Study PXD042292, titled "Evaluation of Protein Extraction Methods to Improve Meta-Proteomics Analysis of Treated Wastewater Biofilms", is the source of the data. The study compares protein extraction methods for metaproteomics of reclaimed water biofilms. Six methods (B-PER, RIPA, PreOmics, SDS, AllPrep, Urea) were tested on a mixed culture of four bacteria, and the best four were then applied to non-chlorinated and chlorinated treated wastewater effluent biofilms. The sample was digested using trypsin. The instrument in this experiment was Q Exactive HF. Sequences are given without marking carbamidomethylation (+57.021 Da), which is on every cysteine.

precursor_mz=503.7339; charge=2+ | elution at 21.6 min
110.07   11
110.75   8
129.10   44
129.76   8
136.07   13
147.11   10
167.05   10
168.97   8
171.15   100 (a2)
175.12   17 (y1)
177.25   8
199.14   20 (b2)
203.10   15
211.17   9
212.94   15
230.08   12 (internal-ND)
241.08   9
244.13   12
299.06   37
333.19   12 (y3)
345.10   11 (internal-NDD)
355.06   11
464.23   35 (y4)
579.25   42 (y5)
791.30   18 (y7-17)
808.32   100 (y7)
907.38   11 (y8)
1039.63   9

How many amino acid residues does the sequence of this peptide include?
Number of residues: 9.

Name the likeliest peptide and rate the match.
1. VVNDDMTGR (prob. 0.99)

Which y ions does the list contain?
y1, y3, y4, y5, y7 and y8.

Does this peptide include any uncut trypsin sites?
Count: 0.

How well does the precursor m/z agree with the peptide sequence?
From the calculated m/z, 503.7347, an error of -1.7 ppm follows.

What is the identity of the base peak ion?
Ion: a2. m/z: 171.15. Corresponds to the first 2 residues (VV), charge 1+, minus CO.